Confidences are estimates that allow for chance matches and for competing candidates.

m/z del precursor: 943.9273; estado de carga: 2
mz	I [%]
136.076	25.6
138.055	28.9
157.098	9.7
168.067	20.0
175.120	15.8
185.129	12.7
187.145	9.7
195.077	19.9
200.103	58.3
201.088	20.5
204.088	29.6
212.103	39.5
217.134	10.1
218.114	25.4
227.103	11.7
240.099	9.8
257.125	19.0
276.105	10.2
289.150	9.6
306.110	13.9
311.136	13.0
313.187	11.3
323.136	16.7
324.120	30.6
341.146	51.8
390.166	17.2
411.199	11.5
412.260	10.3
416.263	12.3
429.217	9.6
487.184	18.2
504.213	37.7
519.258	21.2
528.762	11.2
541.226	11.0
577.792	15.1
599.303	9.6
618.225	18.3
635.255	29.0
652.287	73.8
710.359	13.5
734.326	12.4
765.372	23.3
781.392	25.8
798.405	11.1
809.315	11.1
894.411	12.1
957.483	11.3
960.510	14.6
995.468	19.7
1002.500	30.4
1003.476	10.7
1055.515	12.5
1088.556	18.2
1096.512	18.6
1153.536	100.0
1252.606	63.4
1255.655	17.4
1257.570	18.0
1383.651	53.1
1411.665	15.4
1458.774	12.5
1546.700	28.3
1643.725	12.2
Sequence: NPEYMVGTTELPGYC(cam)R
Posterior probability: 99%
Runners-up: none found
Mods: carbamidomethylation on C15; Molecular formula: C81H123N21O27S2; Mass error: +3.3 ppm; Explained intensity: 53%; Backbone bonds with an ion: 11 of 15; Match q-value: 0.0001; Residues the ladder does not order: N1-P2, P12-C15
Labelled peaks:
136.076: Y immonium
157.098: int. VG
175.120: y1
195.077: b2-NH3
212.103: b2
227.103: int. PE
323.136: b3-H2O
324.120: b3-NH3
341.146: b3
390.166: int. PEY
487.184: b4-NH3
504.213: b4
618.225: b5-NH3
635.255: b5
652.287: y5
734.326: b6
765.372: y6
894.411: y7
995.468: y8
1096.512: y9
1153.536: y10
1252.606: y11
1383.651: y12
1546.700: y13

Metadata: Recorded for this sample: organism: Arabidopsis thaliana; strain: Columbia; material: submerged culture medium; genotype: wild type; medium: B5 liquid medium with 1% sucrose; extract: Lys-C/trypsin digest. Proteins were subjected to digestion with trypsin. For these measurements the instrument was Q Exactive and fragmentation was done by HCD.